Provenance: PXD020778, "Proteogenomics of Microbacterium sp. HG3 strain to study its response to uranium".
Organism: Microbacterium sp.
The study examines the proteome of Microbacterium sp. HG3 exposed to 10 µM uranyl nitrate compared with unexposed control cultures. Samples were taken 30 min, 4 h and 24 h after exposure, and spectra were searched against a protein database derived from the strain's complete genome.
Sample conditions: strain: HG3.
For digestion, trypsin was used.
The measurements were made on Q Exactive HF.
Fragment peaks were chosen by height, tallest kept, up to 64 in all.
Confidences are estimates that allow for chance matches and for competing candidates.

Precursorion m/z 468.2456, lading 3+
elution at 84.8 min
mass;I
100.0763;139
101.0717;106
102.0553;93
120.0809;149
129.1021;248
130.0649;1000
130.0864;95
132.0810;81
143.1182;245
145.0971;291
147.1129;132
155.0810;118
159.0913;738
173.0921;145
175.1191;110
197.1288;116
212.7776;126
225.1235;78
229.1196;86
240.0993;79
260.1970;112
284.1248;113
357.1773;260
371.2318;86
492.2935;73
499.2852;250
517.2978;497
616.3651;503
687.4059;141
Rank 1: ATELDWAVEQLK
Confidence: 0.90
Could also be: ATEIDWAVEQLK - 0.05
Mass alone cannot separate the I and L versions.
Mods: none
Theoretical neutral mass: 1401.7140 Da
Matched intensity: 65%
Bond coverage: 6 of 11
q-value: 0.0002
Residues whose order the peaks leave open: A1-T2, E3-W6, E9-Q10
What each peak is under the best match:
- 159.09: imm(W)
- 616.37: y5
- 517.30: y4
- 145.10: a2
- 357.18: internal-VEQ
- 499.29: y4-H2O
- 129.10: y1-H2O
- 173.09: b2
- 687.41: y6
- 147.11: y1
- 155.08: b2-H2O
- 284.12: b3-H2O
- 260.20: y2
- 101.07: imm(Q)
- 130.09: y1-NH3
- 102.06: imm(E)
- 371.23: y3-NH3
- 229.12: internal-LD